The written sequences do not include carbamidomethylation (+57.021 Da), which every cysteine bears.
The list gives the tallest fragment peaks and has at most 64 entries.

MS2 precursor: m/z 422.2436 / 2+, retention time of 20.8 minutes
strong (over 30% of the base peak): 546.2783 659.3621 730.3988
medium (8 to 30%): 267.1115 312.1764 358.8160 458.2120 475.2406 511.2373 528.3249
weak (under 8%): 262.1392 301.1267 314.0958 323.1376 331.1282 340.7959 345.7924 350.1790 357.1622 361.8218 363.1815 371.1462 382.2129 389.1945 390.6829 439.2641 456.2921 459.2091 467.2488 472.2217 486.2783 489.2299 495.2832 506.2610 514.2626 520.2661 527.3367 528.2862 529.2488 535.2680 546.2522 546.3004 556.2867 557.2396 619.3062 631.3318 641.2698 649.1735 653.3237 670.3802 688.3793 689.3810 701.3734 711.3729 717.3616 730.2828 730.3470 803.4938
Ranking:
- IALAYHR | 0.99
Matched intensity: 51%
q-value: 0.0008
Species: Caulobacter vibrioides
Residues the ladder does not order: H6-R7
Fragment ions: 301.1267 is YH internal, 312.1764 is y2, 458.2120 is y3-NH3, 475.2406 is y3, 529.2488 is y4-NH3, 546.2783 is y4, 659.3621 is y5, 730.3988 is y6

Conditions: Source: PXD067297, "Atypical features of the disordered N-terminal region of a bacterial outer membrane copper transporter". This one is from Caulobacter vibrioides NA1000. Sample conditions: strain: NA1000; medium: PYE. The protease here was trypsin. MS used: timsTOF Pro.